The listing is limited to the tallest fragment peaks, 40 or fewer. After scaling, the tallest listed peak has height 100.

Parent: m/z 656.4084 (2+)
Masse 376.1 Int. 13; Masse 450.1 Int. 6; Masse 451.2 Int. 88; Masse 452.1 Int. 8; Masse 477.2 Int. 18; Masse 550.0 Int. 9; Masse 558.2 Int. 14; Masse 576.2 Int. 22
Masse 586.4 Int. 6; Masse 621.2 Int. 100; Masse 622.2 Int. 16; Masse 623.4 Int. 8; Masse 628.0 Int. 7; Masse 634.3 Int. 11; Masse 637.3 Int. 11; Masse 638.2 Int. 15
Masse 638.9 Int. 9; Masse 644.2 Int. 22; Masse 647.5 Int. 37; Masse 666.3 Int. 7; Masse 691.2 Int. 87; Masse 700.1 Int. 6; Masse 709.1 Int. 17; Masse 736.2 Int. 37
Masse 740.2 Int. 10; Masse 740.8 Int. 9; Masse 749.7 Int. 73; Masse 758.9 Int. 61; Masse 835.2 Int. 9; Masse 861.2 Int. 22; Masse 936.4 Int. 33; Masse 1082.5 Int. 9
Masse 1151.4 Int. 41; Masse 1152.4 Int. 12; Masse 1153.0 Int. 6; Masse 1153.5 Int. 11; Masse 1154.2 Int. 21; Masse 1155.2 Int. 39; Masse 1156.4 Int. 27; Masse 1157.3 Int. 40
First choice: [+304.2071]-ATVDGLK[+304.2071]
Est. probability: 95%
Formula: C46[13C]14H104N10[15N]4O17
Calculated mass: 1310.8055 Da
Error: -2.5 ppm
Share of listed intensity explained: 51%
Cleavages seen: 5 of 6
Residues the ladder does not order: G5-L6
Matched peaks:
- 451.2: y1
- 621.2: y3
- 736.2: y4
- 835.2: y5
- 936.4: y6
- 376.1: b1
- 477.2: b2
- 576.2: b3
- 691.2: b4
- 861.2: b6
- 558.2: b3-H2O
- 647.5: precursor-H2O²⁺
- 452.1: y1 isotope
- 622.2: y3 isotope

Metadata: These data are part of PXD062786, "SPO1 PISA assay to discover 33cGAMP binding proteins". Sample: Bacillus phage SPO1. The peptides come from proteins digested with trypsin. For these measurements the instrument was Orbitrap Eclipse and fragmentation was done by CID. The fragment scans are low resolution (about ±0.5 m/z).